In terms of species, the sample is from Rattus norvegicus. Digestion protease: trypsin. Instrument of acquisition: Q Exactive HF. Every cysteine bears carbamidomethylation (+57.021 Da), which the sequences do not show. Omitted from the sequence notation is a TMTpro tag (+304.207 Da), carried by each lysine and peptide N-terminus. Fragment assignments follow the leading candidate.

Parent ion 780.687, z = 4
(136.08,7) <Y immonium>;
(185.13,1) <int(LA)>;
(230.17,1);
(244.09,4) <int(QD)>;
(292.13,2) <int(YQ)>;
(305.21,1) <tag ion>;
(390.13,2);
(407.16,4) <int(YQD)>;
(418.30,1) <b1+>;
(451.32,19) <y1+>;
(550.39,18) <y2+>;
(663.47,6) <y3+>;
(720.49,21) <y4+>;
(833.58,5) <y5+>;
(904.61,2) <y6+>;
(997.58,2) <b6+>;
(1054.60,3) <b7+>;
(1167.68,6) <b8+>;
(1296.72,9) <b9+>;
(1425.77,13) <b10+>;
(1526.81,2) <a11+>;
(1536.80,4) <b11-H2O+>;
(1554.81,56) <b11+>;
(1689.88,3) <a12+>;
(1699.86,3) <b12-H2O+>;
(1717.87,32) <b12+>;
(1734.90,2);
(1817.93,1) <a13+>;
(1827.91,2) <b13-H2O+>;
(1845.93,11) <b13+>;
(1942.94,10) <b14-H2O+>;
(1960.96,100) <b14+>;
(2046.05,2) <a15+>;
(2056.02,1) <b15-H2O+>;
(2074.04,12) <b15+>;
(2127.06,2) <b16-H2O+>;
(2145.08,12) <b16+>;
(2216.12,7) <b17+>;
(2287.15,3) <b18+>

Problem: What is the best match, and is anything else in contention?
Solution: ILQNSHGIEEEYQDLAAALGLVK - very high

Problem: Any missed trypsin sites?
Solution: No missed cleavages.

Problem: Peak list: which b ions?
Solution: b1, b6, b7, b8, b9, b10, b11, b12, b13, b14, b15, b16, b17 and b18.